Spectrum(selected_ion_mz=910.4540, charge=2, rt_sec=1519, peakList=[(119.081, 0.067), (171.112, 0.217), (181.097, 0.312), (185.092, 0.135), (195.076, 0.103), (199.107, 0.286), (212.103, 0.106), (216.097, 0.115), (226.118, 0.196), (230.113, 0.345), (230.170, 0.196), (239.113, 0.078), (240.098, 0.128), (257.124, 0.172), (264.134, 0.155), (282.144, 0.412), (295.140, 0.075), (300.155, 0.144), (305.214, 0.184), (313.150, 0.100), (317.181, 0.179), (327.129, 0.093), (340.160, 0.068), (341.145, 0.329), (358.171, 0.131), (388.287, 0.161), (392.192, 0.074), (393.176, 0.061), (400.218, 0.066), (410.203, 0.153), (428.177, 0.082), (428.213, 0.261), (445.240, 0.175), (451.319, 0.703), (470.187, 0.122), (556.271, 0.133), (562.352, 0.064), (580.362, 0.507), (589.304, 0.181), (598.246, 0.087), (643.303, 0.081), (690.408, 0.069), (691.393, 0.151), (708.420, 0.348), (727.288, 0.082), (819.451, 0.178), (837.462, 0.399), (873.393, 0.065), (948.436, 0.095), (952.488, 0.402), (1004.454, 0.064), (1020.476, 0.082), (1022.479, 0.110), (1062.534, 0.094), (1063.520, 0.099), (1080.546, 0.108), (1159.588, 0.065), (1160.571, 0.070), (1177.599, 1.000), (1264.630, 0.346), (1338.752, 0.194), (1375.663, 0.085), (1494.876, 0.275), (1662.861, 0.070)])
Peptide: PTTQQSPQDEQEK(tmtpro) (99%)
Modified residues: a TMTpro tag on K13 | Chemical formula: C69[13C]7H123N19[15N]2O30 | Calculated monoisotopic mass: 1818.8920 Da | Error: +0.8 ppm | Cleavages seen: 11 of 12 | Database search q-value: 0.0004 | Organism: Mus musculus
Matched peaks: 171.112 = a2; 181.097 = b2-H2O; 185.092 = int SP; 199.107 = b2; 212.103 = int TQ-H2O; 216.097 = int QS; 226.118 = int PQ; 230.113 = int TQ; 257.124 = int QQ; 282.144 = b3-H2O; 295.140 = int QSP-H2O; 300.155 = b3; 305.214 = cleaved tag; 313.150 = int QSP; 340.160 = int TQQ-H2O; 341.145 = int PQD; 358.171 = int TQQ; 400.218 = a4; 410.203 = b4-H2O; 428.177 = int SPQD; 428.213 = b4; 451.319 = y1; 470.187 = int PQDE; 556.271 = b5; 562.352 = y2-H2O; 580.362 = y2; 589.304 = y7(2+); 598.246 = int PQDEQ; 643.303 = b6; 690.408 = y3-H2O; 691.393 = y3-NH3; 708.420 = y3; 727.288 = int PQDEQE; 819.451 = y4-H2O; 837.462 = y4; 952.488 = y5; 1062.534 = y6-H2O; 1063.520 = y6-NH3; 1080.546 = y6; 1159.588 = y7-H2O; 1160.571 = y7-NH3; 1177.599 = y7; 1264.630 = y8; 1375.663 = y9-NH3

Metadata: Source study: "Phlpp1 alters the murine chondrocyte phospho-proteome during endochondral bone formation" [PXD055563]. Source organism: Mus musculus. Sample conditions: material: chondrocytes; extract: total protein (unenriched); fraction: 02. Peptides were produced with trypsin as the protease. The measurements were made on Orbitrap Fusion Lumos.